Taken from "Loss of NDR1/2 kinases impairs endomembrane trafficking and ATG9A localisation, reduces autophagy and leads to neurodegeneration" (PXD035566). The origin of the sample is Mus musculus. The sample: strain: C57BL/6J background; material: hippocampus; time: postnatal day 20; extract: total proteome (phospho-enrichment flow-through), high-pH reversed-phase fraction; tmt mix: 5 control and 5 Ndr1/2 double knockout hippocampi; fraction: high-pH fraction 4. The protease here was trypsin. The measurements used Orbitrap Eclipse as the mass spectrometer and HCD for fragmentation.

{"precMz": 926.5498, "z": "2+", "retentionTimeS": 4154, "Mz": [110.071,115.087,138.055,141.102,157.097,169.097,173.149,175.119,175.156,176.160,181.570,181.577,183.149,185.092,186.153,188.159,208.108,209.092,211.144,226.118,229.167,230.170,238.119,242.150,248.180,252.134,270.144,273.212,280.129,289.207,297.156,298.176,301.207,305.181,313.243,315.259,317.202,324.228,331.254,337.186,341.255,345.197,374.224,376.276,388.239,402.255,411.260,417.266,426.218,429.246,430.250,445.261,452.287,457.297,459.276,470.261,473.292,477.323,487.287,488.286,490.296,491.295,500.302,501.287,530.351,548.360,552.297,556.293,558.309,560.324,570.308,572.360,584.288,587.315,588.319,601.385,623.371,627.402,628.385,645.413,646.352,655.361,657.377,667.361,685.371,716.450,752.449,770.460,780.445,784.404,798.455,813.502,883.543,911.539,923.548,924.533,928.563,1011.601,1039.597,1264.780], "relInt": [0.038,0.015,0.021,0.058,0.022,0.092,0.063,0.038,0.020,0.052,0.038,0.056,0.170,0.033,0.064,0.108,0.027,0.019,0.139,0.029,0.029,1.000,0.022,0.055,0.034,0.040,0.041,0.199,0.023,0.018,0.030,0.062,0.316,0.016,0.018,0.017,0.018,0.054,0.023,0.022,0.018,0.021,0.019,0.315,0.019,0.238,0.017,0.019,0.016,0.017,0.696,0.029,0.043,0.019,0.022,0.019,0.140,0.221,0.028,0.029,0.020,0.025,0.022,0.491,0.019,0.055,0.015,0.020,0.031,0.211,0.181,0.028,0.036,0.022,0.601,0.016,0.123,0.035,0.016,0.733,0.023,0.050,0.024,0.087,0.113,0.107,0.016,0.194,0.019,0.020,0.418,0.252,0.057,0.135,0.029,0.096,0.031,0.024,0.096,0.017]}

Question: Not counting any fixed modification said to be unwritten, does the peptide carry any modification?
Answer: Yes, a TMT 6/10/11-plex tag on the N-terminus and a TMT 6/10/11-plex tag on K14.

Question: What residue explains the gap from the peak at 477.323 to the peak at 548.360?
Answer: Peak-to-peak difference 71.037; matches alanine (A), residue mass 71.037.

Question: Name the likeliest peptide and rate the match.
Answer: [TMT6plex]-AEASPIIQPAPATK[TMT6plex] (99%)

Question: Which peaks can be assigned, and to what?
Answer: 376.276 [y1] | 477.323 [y2] | 548.360 [y3] | 645.413 [y4] | 716.450 [y5] | 813.502 [y6] | 1264.780 [y10] | 301.207 [b1] | 430.250 [b2] | 501.287 [b3] | 588.319 [b4] | 685.371 [b5] | 798.455 [b6] | 911.539 [b7] | 1039.597 [b8] | 530.351 [y3-H2O] | 627.402 [y4-H2O] | 628.385 [y4-NH3] | 923.548 [y7-H2O] | 924.533 [y7-NH3] | 570.308 [b4-H2O] | 667.361 [b5-H2O] | 780.445 [b6-H2O] | 273.212 [a1] | 402.255 [a2] | 473.292 [a3] | 560.324 [a4] | 657.377 [a5] | 770.460 [a6] | 883.543 [a7] | 1011.601 [a8] | 141.102 [int PA-CO] | 157.097 [int SP-CO] | 169.097 [int PA] | 183.149 [int PI-CO] | 185.092 [int SP] | 211.144 [int PI] | 226.118 [int QP] | 242.150 [int IQ] | 252.134 [int PAT-H2O] | 270.144 [int PAT] | 297.156 [int QPA] | 298.176 [int SPI] | 324.228 [int PII] | 337.186 [int PAPA] | 411.260 [int SPII] | 452.287 [int PIIQ] | 230.170 [tag ion]

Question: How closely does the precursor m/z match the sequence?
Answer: m/z (calc) = 926.5508; error = -1.1 ppm.